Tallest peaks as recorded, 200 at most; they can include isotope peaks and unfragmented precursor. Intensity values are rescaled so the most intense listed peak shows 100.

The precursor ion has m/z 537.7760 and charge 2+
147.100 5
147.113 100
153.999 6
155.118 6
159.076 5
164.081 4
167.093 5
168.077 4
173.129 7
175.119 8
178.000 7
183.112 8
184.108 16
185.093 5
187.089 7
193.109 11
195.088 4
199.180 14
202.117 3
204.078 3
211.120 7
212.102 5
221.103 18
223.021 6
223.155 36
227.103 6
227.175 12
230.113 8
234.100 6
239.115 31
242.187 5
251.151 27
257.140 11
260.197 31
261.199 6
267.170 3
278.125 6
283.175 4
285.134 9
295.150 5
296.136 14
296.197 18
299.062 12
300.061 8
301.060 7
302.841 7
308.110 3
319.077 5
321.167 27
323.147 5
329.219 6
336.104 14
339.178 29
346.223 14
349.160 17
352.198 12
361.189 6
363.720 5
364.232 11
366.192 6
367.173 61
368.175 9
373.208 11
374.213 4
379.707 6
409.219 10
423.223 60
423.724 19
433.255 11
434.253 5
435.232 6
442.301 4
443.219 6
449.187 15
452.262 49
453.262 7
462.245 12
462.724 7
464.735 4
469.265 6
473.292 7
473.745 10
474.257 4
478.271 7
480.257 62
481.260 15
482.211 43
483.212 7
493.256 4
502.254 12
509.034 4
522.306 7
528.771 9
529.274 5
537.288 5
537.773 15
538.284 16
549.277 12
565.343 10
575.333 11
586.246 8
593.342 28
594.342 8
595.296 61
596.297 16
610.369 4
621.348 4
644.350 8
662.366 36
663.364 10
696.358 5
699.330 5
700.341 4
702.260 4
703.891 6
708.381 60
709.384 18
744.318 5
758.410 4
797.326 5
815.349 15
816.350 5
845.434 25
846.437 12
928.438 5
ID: AGTHILC[Cysteinyl]IK (confidence 90%)
Mass error: +1.2 ppm
Intensity explained: 69%
Backbone bonds with an ion: 8 of 8
Protein: Pyruvate carboxylase, mitochondrial (PC, P11498)
Residues: 733-741
Precursor neutral mass: 1073.537 Da
Residues whose order the peaks leave open: none
Assignments:
ion	m/z
y(1)+	147.113
y(2)+	260.197
y(3)+	482.211
y(4)+	595.296
y(5)+	708.381
y(6)+	845.434
y(6)++	423.223
y(7)++	473.745
y(8)++	502.254
b(3)+	230.113
b(4)+	367.173
b(5)+	480.257
b(6)+	593.342
b(7)+	815.349
b(8)+	928.438
y(2)-H2O+	242.187
y(8)-H2O++	493.256
b(3)-H2O+	212.102
b(4)-H2O+	349.160
b(5)-H2O+	462.245
b(6)-H2O+	575.333
a(3)+	202.117
a(4)+	339.178
a(5)+	452.262
a(6)+	565.343
precursor-H2O++	528.771
precursor++	537.773
int(GT)	159.076
int(IL-CO)	199.180
int(TH-CO)	211.120
int(TH-H2O)	221.103
int(HI-CO)	223.155
int(IL)	227.175
int(TH)	239.115
int(HI)	251.151
int(GTH-H2O)	278.125
int(GTH)	296.136
int(LC[Cysteinyl]-CO)	308.110
int(LC[Cysteinyl])	336.104
int(THI)	352.198
int(HIL)	364.232
int(GTHI)	409.219
int(ILC[Cysteinyl])	449.187
int(HILC[Cysteinyl])	586.246
y(2)+ 13C	261.199
b(4)+ 13C	368.175
y(6)++ 13C	423.724
a(5)+ 13C	453.262
b(5)+ 13C	481.260
y(3)+ 13C	483.212
precursor-H2O++ 13C	529.274
b(6)+ 13C	594.342
y(4)+ 13C	596.297
y(5)+ 13C	709.384
b(7)+ 13C	816.350
y(6)+ 13C	846.437

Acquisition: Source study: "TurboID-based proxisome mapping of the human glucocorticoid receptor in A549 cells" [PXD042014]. This one is from Homo sapiens. Proximity proteomics (TurboID fused to the glucocorticoid receptor) maps the receptor's interactome in A549 lung carcinoma cells after treatment with solvent, the agonist dexamethasone, the antagonist RU486 or the selective modulator dagrocorat. Cells express either a cleavable (T2A) or a non-cleavable (mutated T2A) TurboID-GR construct, with 4 replicates per condition; biotinylated proteins are enriched on streptavidin and analysed label-free. The sample: strain: A549; material: cells; extract: streptavidin pull-down of biotinylated proteins. Peptides were generated by digestion with trypsin. Spectra were recorded on Q Exactive HF using HCD fragmentation.